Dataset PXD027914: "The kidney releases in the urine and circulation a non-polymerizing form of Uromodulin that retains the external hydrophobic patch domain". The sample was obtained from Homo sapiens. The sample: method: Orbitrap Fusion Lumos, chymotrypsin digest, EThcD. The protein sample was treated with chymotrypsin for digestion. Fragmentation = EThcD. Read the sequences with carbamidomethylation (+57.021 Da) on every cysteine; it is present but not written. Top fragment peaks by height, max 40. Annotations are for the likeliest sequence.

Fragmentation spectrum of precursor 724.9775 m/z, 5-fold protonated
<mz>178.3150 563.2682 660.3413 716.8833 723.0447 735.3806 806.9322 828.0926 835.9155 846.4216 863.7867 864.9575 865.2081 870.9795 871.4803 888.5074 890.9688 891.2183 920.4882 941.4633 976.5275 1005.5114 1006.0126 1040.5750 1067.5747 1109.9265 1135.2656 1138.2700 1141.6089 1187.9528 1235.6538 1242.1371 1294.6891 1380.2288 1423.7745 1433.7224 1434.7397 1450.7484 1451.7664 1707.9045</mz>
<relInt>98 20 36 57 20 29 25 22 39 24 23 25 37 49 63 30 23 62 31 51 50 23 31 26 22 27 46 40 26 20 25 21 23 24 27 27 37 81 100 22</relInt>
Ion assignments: 735.3806 (z6) | 835.9155 (z14^2) | 941.4633 (z16^2) | 1005.5114 (z17^2) | 846.4216 (c8) | 1141.6089 (c11) | 806.9322 (c15^2) | 870.9795 (c16^2) | 976.5275 (c18^2) | 1040.5750 (c19^2) | 1109.9265 (c30^3) | 871.4803 (c16^2 M+1) | 1006.0126 (z17^2 M+1)
Suggested sequence: DSDPITVTVPVEVSRKNPKFMETVAEKALQEY
Match confidence: strong, 90%
Modified residues: none
Theoretical neutral mass: 3619.8444 Da
Error: +1.9 ppm
Matched intensity: 32%
Backbone bonds with an ion: 8 of 31
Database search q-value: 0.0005
Protein's organism: Homo sapiens
Measured neutral mass: 3619.851 Da
Stretches of unproven order: D1-T8, V9-V11, E12-R15, N17-P18, F20-E26, K27-Q30, E31-Y32